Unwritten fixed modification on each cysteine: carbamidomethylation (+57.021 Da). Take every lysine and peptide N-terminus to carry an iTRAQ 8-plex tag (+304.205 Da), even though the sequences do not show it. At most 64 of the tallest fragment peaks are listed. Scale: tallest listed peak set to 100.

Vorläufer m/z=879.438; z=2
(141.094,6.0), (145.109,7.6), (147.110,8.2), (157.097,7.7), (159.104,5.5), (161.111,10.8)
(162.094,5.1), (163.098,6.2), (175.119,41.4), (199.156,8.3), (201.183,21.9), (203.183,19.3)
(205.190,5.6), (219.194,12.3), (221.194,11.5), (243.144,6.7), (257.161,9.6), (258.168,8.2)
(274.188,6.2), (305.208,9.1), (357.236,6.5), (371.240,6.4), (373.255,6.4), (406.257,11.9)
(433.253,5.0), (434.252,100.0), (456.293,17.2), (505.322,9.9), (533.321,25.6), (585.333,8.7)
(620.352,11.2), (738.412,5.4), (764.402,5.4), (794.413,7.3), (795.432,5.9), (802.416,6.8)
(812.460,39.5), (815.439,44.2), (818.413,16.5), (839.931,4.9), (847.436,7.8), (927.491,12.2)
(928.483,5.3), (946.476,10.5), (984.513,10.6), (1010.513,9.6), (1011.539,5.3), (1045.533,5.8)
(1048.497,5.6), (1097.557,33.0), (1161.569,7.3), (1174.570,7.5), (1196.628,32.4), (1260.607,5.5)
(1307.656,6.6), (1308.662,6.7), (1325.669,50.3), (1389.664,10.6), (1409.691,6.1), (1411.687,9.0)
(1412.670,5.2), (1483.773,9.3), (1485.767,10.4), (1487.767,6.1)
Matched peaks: [(175.12, "y1"), (274.19, "y2"), (373.26, "y3"), (434.25, "b1"), (533.32, "b2"), (620.35, "b3"), (257.16, "y2-NH3"), (456.29, "y4-CH4SO"), (585.33, "y5-CH4SO"), (812.46, "y7-CH4SO"), (927.49, "y8-CH4SO"), (818.41, "b5-CH4SO"), (946.48, "b6-CH4SO"), (406.26, "a1"), (505.32, "a2"), (847.44, "p-CH4SO++")]
Rank 1: EVSM[Oxidation]DQVEM[Oxidation]VVR
Assignment confidence: 99%
Modified residues: oxidation on M4 and oxidation on M9; Monoisotopic mass: 1756.8642 Da; Explained intensity: 40%; Cleavages seen: 6 of 11; Source protein: Uncharacterized protein (PHATRDRAFT_44908, B7FW30); Precursor neutral mass: 1756.861 Da; Residues the ladder does not order: M4-M9

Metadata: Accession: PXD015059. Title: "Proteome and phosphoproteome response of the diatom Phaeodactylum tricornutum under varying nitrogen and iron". The sample was taken from Phaeodactylum tricornutum. The diatom Phaeodactylum tricornutum was grown under varying iron levels over a diel cycle, or under short-term nitrogen changes with different nitrogen sources. The proteome and phosphoproteome were profiled with iTRAQ labelling to find phosphorylation changes tied to nutrient status. Cleaved with trypsin. The peptides were measured on LTQ Orbitrap Velos.